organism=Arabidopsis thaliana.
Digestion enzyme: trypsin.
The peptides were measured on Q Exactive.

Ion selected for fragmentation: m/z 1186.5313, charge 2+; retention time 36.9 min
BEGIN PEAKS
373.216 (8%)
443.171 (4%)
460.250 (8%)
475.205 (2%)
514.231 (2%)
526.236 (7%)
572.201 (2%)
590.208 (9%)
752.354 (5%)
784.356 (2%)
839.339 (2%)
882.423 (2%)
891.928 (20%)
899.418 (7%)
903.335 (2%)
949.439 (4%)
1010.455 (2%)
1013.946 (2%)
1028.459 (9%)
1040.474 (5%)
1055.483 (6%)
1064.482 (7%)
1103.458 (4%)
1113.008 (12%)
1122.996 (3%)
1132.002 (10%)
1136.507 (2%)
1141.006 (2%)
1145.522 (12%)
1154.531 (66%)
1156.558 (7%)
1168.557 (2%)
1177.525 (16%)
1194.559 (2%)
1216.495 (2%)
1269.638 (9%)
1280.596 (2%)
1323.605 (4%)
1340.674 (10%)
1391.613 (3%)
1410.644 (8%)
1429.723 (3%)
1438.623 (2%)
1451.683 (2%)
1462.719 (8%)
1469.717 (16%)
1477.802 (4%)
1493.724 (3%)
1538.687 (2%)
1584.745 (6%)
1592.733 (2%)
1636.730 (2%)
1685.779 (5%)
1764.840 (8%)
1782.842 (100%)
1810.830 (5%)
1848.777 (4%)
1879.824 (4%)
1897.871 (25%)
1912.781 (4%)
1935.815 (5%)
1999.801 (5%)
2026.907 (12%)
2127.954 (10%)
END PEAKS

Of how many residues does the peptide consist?
It has 20 residues.

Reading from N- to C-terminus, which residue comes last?
The residue is lysine (K).

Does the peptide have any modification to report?
Yes. On the peptide: oxidation on M1.

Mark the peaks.
752.354: y6 | 899.418: y7 +F | 1028.459: y8 +E | 1156.558: y9 +K | 1269.638: y10 +L | 1340.674: y11 +A | 1469.717: y12 +E | 1584.745: y13 +D | 1685.779: y14 +T | 1782.842: y15 +P | 891.928: y15^2 | 1897.871: y16 +D | 949.439: y16^2 | 2026.907: y17 +E | 1013.946: y17^2 | 2127.954: y18 +T | 1064.482: y18^2 | 1113.008: y19^2 +P | 590.208: b5 | 903.335: b8 +PTD | 1216.495: b11 +EAL | 1010.455: y8-H2O | 1451.683: y12-H2O | 784.356: y13-NH3^2 | 1764.840: y15-H2O | 1055.483: y18-H2O^2 | 572.201: b5-H2O | 839.339: b8-CH4SO | 1280.596: b12-CH4SO | 1154.531: precursor-CH4SO^2 | 1177.525: precursor-H2O^2

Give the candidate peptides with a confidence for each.
1. M(ox)PTEDPTDEALKEFYESPEK [confident]

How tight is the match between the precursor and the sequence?
+2.8 ppm, based on a calculated m/z of 1186.5279.

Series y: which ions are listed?
y6, y7, y8, y9, y10, y11, y12, y13, y14, y15, y16, y17, y18 and y19.

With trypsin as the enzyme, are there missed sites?
Cleavage did not occur after K12; the total is 1.

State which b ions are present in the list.
b5, b8 and b11.